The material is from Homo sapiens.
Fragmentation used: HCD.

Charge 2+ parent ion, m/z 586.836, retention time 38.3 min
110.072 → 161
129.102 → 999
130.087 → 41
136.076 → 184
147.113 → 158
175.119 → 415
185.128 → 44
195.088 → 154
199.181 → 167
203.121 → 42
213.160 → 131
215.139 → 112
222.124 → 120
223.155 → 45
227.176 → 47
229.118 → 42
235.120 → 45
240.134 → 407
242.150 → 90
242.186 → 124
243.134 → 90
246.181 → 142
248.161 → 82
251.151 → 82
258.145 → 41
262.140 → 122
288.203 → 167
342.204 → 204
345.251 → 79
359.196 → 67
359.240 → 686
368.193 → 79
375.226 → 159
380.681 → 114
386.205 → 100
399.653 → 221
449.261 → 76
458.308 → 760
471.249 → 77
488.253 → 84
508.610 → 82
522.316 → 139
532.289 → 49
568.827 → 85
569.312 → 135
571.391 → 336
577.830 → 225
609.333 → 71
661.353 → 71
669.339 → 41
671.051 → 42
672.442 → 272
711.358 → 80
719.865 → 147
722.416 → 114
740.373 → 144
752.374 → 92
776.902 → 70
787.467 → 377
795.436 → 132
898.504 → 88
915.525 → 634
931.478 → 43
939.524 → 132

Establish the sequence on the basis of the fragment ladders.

The neutral mass of the precursor (m/z 586.836, 2+) is 1171.657 Da.

Beginning at water plus a proton (19.018), read the y ions from the C-terminus:
y1 175.119: +156.101 = R
y2 288.203: +113.084 = L/I
y3 359.240: +71.037 = A
y4 458.308: +99.068 = V
y5 571.391: +113.083 = L/I
y6 672.442: +101.051 = T
y7 787.467: +115.025 = D
y8 915.525: +128.058 = Q
How far from the last y ion to MH+? 257.14 = a gap that may be E + K, or R + T (this step gives no order)

b series from the N-terminal end, starting value H+ (1.007):
b2 258.145: +257.138 = a gap that may be E + K, or R + T (this step gives no order)
b3 386.205: +128.060 = Q

Partial sequence: <257.138>QDTLVALR. Mass does not tell L from I, so L stands for either.

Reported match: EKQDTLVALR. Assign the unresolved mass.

The gap of 257.138 is EK, calculated 257.138.
Total: 1171.656 Da calculated, 1171.657 Da from the precursor.

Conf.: 99%
Annotation: 175.119 [y1]; 288.203 [y2]; 359.240 [y3]; 458.308 [y4]; 571.391 [y5]; 672.442 [y6]; 787.467 [y7]; 915.525 [y8]; 522.316 [y9++]; 258.145 [b2]; 386.205 [b3]; 898.504 [y8-NH3]; 449.261 [y8-H2O++]; 240.134 [b2-H2O]; 368.193 [b3-H2O]; 577.830 [parent-H2O++]; 185.128 [internal AL]; 213.160 [internal LV]; 215.139 [internal TL]